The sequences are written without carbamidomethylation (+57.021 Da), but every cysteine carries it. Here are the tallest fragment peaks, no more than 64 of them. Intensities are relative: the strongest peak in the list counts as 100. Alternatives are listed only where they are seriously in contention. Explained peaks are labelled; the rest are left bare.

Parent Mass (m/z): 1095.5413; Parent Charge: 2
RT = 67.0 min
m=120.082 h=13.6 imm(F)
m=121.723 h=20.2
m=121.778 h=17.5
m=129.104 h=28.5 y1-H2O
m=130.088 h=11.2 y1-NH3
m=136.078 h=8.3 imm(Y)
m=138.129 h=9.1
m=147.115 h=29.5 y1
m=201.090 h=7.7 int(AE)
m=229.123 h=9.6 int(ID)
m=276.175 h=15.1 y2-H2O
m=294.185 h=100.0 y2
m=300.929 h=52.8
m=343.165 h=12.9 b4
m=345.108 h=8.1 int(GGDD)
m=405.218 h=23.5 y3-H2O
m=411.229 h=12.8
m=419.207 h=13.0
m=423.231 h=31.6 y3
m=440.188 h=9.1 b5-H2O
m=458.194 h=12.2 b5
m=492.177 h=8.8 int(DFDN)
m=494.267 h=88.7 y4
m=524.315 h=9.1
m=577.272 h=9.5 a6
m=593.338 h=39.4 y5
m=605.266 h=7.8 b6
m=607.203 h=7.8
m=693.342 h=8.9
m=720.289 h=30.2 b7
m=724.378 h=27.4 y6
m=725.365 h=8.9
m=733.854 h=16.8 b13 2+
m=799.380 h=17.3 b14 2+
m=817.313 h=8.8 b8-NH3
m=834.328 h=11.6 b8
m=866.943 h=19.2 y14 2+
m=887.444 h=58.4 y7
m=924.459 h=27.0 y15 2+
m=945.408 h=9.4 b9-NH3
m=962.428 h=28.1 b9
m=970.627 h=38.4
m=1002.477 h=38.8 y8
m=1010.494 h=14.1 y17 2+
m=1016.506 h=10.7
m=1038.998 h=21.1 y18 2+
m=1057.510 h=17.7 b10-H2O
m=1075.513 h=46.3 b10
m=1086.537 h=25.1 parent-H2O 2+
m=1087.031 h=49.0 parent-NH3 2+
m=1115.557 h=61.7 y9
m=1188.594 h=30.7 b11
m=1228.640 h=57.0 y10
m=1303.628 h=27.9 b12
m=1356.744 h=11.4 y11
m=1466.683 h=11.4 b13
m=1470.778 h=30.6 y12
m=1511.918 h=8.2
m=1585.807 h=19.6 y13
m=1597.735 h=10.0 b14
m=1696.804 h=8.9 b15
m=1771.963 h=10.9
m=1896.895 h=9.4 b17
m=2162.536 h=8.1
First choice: LGGDDFDNKIIDYMVAEFK
ID confidence: confident
Molecular formula: C99H148N22O32S
Monoisotopic mass: 2189.0351 Da
Mass error: +15.0 ppm
Matched intensity: 84%
Neutral mass: 2189.068 Da

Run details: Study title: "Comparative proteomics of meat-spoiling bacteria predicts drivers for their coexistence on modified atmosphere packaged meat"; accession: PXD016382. The sample: material: bacterial cells; medium: meat simulation medium; time: exponential growth phase. The protease used was trypsin. The mass spectrometer used was Q Exactive HF-X, with HCD as the fragmentation method.